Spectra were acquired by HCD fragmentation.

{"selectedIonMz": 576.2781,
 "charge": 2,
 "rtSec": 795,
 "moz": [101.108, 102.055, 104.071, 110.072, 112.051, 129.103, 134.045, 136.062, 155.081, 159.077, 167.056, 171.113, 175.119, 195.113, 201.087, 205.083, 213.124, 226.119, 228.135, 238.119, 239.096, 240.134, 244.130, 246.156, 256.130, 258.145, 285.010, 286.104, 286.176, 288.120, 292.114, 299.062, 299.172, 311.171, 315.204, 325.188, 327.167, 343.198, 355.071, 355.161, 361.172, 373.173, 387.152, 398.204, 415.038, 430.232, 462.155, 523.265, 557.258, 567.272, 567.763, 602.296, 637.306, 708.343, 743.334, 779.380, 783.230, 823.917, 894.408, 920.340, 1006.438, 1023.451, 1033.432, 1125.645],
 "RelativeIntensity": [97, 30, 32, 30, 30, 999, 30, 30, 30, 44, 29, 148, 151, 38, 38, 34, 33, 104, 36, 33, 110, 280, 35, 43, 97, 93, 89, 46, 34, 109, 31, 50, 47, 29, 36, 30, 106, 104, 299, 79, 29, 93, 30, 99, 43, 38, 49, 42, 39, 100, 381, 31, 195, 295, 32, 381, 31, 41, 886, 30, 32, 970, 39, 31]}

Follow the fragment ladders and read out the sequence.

The 2+ precursor ion, m/z 576.2781, has neutral mass 1150.542 Da.

y-ion ladder, read starting at the C-terminus, from H2O plus a proton (19.018):
y1 175.119: +156.101 = R
y2 246.156: +71.037 = A
y4 523.265: +277.109 = a gap (could be N + Y, in either order)
y5 637.306: +114.041 = N
y6 708.343: +71.037 = A
y7 779.380: +71.037 = A
y8 894.408: +115.028 = D
y9 1023.451: +129.043 = E
The gap from the last y ion to the whole peptide (MH+) is 128.10, which corresponds to K

b series, N-terminal end first, starting from the mass of a proton (1.007):
b2 258.145: +257.138 = a gap (could be E + K, or R + T, in either order)
b3 373.173: +115.028 = D
b(n) 743.334: +370.161 = residues not identified by this step
Gap between the last b ion and the whole peptide (MH+, less water): 390.20 = residues not identified by this step

Between the cleavages of b 743.334 and y 523.265, by the precursor mass: 114.04 = N
Between the cleavages of b 743.334 and y 246.156, by the precursor mass: 163.07 = Y

The peptide that matches is KEDAANNYAR, with a calculated mass of 1150.537 Da.

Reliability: very high
Marked peaks: 175.119 is y1 | 246.156 is y2 | 523.265 is y4 | 637.306 is y5 | 708.343 is y6 | 779.380 is y7 | 894.408 is y8 | 1023.451 is y9 | 258.145 is b2 | 373.173 is b3 | 743.334 is b7 | 240.134 is b2-H2O | 355.161 is b3-H2O | 101.108 is a1 | 567.272 is prec-H2O++ | 567.763 is prec-NH3++ | 387.152 is int(EDAA) | 102.055 is Imm-E